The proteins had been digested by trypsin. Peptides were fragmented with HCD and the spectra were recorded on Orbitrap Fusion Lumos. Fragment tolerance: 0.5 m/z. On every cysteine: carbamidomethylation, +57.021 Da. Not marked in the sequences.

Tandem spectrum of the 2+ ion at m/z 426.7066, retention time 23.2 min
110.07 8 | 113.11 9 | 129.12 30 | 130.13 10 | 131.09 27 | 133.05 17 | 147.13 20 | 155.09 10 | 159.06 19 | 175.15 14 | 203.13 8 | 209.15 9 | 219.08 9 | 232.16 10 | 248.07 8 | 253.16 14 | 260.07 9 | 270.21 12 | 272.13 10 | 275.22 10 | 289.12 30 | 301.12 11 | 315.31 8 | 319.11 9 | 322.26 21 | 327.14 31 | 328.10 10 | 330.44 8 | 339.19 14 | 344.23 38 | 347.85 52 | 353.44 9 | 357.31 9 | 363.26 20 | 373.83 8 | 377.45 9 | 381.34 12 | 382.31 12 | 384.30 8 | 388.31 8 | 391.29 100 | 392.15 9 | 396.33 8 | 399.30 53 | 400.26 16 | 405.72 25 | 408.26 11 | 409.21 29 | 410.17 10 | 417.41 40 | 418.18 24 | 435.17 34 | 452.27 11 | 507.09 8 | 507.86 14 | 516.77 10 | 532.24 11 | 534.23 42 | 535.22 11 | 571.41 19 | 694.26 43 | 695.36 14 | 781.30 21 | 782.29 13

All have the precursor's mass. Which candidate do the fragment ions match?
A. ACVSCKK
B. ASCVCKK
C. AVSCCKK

Answer: B

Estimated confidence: confident, 99%
Assigned peaks: 147.13 (y1), 275.22 (y2), 435.17 (y3), 534.23 (y4), 694.26 (y5), 347.85 (y5^2), 781.30 (y6), 391.29 (y6^2), 159.06 (b2), 319.11 (b3), 301.12 (b3-H2O), 131.09 (a2), 417.41 (prec-H2O^2), 535.22 (y4 M+1), 695.36 (y5 M+1), 782.29 (y6 M+1)